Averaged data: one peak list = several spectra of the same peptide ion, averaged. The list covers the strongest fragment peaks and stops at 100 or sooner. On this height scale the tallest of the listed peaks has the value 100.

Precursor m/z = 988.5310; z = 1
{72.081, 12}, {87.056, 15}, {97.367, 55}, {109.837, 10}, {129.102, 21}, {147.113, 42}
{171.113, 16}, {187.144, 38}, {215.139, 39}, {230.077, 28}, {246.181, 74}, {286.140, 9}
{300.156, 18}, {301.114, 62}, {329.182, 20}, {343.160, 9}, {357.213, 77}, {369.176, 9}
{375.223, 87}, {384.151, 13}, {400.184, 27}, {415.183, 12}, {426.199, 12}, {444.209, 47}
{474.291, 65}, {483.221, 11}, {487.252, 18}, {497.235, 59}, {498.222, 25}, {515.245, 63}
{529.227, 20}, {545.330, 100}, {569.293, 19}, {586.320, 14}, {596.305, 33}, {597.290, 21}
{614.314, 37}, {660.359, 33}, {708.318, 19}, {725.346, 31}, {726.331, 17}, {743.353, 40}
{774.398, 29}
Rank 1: TLNDAVEVK 0.99
Modifications: none
Elemental formula: C42H73N11O16
Calculated mass: 987.5237 Da
Bond coverage: 7 of 8
Species: Escherichia coli
Stretches of unproven order: T1-L2
Peak identities: imm V 72.081 | imm N 87.056 | y1-H2O 129.102 | y1 147.113 | internal AV 171.113 | a2 187.144 | b2 215.139 | internal ND 230.077 | y2 246.181 | internal DAV 286.140 | internal AVE 300.156 | internal NDA 301.114 | b3 329.182 | internal LND 343.160 | y3-H2O 357.213 | y3 375.223 | internal NDAV 400.184 | internal DAVE 415.183 | b4-H2O 426.199 | b4 444.209 | y4 474.291 | a5 487.252 | b5-H2O 497.235 | b5-NH3 498.222 | b5 515.245 | y5 545.330 | a6 586.320 | b6-H2O 596.305 | b6-NH3 597.290 | b6 614.314 | y6 660.359 | b7-H2O 725.346 | b7-NH3 726.331 | b7 743.353 | y7 774.398

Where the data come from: Sample organism: Escherichia coli. Fragmentation by HCD.